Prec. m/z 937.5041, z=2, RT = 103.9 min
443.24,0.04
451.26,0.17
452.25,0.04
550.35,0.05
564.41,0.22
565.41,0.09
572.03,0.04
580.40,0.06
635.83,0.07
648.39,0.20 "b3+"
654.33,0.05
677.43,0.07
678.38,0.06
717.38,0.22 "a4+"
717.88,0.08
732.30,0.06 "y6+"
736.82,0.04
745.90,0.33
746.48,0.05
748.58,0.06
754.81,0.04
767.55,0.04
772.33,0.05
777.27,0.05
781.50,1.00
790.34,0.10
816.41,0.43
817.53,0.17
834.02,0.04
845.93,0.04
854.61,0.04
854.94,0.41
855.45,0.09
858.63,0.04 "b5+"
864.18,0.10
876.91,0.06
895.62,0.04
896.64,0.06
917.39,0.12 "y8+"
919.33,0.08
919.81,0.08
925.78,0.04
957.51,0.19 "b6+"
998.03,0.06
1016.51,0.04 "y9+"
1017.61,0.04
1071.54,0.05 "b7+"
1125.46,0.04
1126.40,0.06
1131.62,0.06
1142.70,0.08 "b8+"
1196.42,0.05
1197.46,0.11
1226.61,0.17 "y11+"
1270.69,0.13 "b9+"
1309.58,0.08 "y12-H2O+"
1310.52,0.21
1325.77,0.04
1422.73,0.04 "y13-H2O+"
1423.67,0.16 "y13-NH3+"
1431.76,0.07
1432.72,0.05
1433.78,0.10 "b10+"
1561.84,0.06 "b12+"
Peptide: [TMTpro]-ELTPLVNAQYGAFF (very strong, 99%)
Formula: C83[13C]7H133N17[15N]2O24 | Monoisotopic mass: 1872.9946 Da | Bond coverage: 8 of 13 | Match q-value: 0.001 | Observed mass: 1872.994 Da

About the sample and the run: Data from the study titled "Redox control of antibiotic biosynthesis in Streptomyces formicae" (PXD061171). The biological material was derived from Streptomyces formicae. The study examines how the formicamycin biosynthetic gene cluster in Streptomyces formicae is regulated by its pathway-specific regulators, including the redox-sensitive MarR-family repressor ForJ. Whole-cell proteomics compared wild type with a forJ deletion mutant grown on solid medium, using TMT16plex multiplexing with high-pH reversed-phase fractionation. Recorded for this sample: material: whole-cell biomass; medium: SFM agar; time: 5 days growth. Protein cleavage by trypsin. Instrument and fragmentation method: Orbitrap Eclipse, CID. MS2 resolution: low (0.5 m/z tolerance).